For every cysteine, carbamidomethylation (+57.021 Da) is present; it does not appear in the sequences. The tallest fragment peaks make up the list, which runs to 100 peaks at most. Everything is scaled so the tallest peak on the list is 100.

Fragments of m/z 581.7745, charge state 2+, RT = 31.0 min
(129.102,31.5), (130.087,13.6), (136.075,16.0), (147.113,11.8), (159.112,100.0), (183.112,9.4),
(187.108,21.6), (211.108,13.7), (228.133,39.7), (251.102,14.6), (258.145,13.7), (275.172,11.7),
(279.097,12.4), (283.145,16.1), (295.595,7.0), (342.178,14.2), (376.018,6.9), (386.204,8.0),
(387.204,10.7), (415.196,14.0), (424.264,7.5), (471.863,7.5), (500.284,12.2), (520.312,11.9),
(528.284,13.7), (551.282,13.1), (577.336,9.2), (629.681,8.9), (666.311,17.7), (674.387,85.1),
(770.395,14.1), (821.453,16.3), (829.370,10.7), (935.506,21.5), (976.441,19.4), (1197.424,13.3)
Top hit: SVFYDFEQK
Certainty: almost certain
Modified residues: none | Monoisotopic mass: 1161.5342 Da | Mass error: +0.2 ppm | Explained intensity: 49% | Cleavages seen: 6 of 8 | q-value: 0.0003 | Measured neutral mass: 1161.534 Da | Order taken from the database: S1-V2, F6-E7
Explained peaks:
  129.10 y1-H2O+
  130.09 y1-NH3+
  136.08 imm Y
  147.11 y1+
  159.11 a2+
  187.11 b2+
  251.10 int(YD-CO)
  258.15 y2-NH3+
  275.17 y2+
  279.10 int(YD)
  386.20 y3-H2O+
  415.20 y6++
  551.28 y4+
  666.31 y5+
  829.37 y6+
  976.44 y7+
Further peaks fit a co-eluting peptide: LNNFPGPYIK (2+, m/z 581.82): b2+ 228.13, b3+ 342.18, y4+ 520.31, y5+ 577.34, y6+ 674.39, y7+ 821.45, y8+ 935.51

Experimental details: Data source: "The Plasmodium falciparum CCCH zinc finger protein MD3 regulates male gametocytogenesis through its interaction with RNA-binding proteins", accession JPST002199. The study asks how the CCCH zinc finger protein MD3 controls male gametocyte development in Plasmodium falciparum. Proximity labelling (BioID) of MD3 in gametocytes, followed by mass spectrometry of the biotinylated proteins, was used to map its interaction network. Recorded for this sample: organism: Plasmodium falciparum. The proteins had been digested by trypsin. MS2 fragmentation method: HCD.